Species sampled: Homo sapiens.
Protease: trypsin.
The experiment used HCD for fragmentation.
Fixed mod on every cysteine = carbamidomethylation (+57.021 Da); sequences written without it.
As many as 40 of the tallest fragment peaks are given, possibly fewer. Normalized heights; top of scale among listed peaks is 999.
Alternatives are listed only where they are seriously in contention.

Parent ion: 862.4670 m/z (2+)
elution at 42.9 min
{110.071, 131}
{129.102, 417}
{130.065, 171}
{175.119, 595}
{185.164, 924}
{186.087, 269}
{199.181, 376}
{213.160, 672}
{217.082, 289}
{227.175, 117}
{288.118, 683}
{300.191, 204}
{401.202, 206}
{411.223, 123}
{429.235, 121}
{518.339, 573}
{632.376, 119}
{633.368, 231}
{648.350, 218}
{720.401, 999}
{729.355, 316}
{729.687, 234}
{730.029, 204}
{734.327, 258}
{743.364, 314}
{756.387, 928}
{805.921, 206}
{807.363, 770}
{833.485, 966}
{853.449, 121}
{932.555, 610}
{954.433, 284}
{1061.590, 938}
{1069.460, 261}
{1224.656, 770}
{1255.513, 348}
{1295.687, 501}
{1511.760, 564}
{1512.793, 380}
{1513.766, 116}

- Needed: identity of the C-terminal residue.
  Arginine (R)

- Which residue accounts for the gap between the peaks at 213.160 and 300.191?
  Taking the difference yields 87.031, in agreement with serine (S), residue mass 87.032.

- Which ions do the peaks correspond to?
  - 720.401: y6
- 833.485: y7
- 1061.590: y9
- 756.387: y13²⁺
- 185.164: a2
- 1224.656: y10
- 288.118: int SEA
- 213.160: b2
- 932.555: y8
- 175.119: y1
- 518.339: y4
- 1511.760: y13
- 1295.687: y11
- 217.082: int SE
- 633.368: y5
- 648.350: y11²⁺
- 805.921: y14²⁺
- 300.191: b3
- 411.223: b4-H2O
- 853.449: precursor-H2O²⁺
- 429.235: b4

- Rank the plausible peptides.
  LVSEAYEVLSDSKKR
Reliability: very high, 99%

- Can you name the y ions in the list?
  y1, y4, y5, y6, y7, y8, y9, y10, y11, y13 and y14.

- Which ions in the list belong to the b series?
  b2, b3 and b4.

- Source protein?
  DnaJ homolog subfamily B member 8 (DNAJB8, Q8NHS0), residues 48 to 62.